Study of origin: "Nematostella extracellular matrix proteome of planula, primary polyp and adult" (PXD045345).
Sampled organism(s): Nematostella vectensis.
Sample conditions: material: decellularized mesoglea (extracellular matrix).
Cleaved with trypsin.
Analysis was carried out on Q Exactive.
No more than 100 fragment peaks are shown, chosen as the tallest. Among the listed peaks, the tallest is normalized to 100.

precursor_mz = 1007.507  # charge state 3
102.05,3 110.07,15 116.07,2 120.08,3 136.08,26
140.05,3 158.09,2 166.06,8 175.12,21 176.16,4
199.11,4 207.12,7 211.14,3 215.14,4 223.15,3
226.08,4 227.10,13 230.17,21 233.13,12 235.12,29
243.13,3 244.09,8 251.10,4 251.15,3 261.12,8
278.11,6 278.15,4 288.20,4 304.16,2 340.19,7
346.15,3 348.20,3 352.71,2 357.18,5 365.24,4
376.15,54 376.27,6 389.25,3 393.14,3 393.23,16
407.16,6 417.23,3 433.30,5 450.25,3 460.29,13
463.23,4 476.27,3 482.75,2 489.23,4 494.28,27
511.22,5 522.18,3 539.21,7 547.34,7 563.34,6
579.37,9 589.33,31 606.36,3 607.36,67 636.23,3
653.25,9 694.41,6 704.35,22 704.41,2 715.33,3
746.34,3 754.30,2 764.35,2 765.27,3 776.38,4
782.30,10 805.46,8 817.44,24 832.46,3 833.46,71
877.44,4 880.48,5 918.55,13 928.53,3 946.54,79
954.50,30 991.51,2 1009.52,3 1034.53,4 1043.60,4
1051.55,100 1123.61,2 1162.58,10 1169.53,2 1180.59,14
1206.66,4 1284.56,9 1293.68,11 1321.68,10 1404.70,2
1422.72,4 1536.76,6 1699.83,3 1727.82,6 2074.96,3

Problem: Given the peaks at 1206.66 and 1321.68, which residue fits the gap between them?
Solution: Spacing 115.02 -> aspartate (D), residue mass 115.03.

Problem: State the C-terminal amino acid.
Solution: Arginine, symbol R.

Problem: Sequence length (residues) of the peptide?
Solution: Peptide length = 23 residues.

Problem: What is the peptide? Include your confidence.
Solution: [TMT6plex]-YTLPELPYDYNELEPHIDEATLR [0.99]

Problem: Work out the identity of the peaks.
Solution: 175.12 y1; 288.20 y2; 389.25 y3; 460.29 y4; 589.33 y5; 704.35 y6; 817.44 y7; 954.50 y8; 1051.55 y9; 1180.59 y10; 1293.68 y11; 1422.72 y12; 1536.76 y13; 1699.83 y14; 2074.96 y17; 393.23 b1; 494.28 b2; 607.36 b3; 704.41 b4; 833.46 b5; 946.54 b6; 1043.60 b7; 1206.66 b8; 1321.68 b9; 1727.82 b12; 158.09 y1-NH3; 1034.53 y9-NH3; 1162.58 y10-H2O; 1404.70 y12-H2O; 476.27 b2-H2O; 928.53 b6-H2O; 365.24 a1; 579.37 a3; 805.46 a5; 918.55 a6; 199.11 int. PE-CO; 207.12 int. PH-CO; 211.14 int. LP; 215.14 int. TL; 223.15 int. HI-CO; 226.08 int. NE-H2O; 227.10 int. PE; 233.13 int. PY-CO; 235.12 int. PH; 243.13 int. EL; 244.09 int. NE; 251.15 int. HI; 261.12 int. PY; 278.11 int. YN; 340.19 int. LPE; 348.20 int. PHI; 357.18 int. NEL; 376.15 int. PYD; 393.14 int. DYN; 407.16 int. YNE; 463.23 int. PHID; 489.23 int. LPYD; 522.18 int. DYNE; 539.21 int. PYDY; 653.25 int. PYDYN; 715.33 int. PELPYD; 782.30 int. PYDYNE; 102.05 imm E; 110.07 imm H; 136.08 imm Y; 230.17 cleaved tag

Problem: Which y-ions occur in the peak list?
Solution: y1, y2, y3, y4, y5, y6, y7, y8, y9, y10, y11, y12, y13, y14 and y17.

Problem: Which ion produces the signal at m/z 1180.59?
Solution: The ion y10 accounts for m/z 1180.59: the last 10 residues (EPHIDEATLR), charge 1+.